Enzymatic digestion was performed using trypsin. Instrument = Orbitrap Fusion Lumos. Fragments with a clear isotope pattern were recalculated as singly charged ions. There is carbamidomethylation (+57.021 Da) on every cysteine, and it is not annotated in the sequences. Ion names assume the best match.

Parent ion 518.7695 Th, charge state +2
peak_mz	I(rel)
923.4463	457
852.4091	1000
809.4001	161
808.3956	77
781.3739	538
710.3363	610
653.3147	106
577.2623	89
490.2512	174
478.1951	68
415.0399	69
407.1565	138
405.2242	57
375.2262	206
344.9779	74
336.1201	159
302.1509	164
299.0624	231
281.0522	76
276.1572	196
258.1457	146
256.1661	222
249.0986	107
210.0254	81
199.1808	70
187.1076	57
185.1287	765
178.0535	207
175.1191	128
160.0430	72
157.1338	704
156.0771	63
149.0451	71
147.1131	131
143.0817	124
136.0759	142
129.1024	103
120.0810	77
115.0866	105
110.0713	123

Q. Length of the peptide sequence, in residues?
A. 10 residues.

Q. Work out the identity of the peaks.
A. 147.1131: y1 +K | 276.1572: y2 +E | 375.2262: y3 +V | 490.2512: y4 +D | 653.3147: y5 +Y | 710.3363: y6 +G | 781.3739: y7 +A | 852.4091: y8 +A | 923.4463: y9 +A | 185.1287: b2 +LA | 256.1661: b3 +A | 129.1024: y1-H2O | 258.1457: y2-H2O | 157.1338: a2 | 115.0866: int AA-CO | 143.0817: int AA | 336.1201: int GYD | 407.1565: int AGYD | 136.0759: Imm-Y

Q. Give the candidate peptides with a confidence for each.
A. LAAAGYDVEK
Probability correct: 0.99